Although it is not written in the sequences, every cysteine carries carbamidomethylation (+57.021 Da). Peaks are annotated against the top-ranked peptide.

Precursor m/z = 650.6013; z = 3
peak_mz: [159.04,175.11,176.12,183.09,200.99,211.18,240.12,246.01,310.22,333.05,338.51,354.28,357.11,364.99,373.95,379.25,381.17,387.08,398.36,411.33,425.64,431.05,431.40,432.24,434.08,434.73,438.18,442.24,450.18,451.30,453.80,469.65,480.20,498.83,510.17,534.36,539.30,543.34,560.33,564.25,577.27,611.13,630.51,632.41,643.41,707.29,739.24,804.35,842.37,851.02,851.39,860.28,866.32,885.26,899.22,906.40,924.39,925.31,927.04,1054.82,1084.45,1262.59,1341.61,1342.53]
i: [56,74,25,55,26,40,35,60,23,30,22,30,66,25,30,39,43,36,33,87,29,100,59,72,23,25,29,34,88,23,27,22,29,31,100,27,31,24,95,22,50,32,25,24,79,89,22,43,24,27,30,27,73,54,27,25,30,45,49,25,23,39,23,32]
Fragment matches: {"y1": 175.11, "y2": 246.01, "y3": 373.95, "y4": 431.05, "y5": 560.33, "y6": 707.29, "y6(2+)": 354.28, "y8": 924.39, "y9": 1084.45, "y11": 1341.61, "b5": 510.17, "b8": 866.32, "y8-H2O(2+)": 453.80, "a2": 159.04, "b8(2+) or y7(2+)": 434.08}
Sequence: VSEGHVEQCGCM[+15.9949]EGQAR
Estimated confidence: 99%
Lower-ranked matches: -
PTMs: oxidation on M12
Molecular formula: C74H120N26O30S3
Calculated monoisotopic mass: 1948.7826 Da
Mass error: -0.3 ppm
Bond coverage: 10 of 16
Source protein: Hepatocyte growth factor activator serine protease (Hgfac, Q9R098)
Protein positions: 217-233
Organism: Mus musculus
Stretches of unproven order: V1-H5, E7-Q8, G10-C11

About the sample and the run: Organism: Mus musculus. Protease: trypsin. MS2 resolution: low (0.5 m/z tolerance).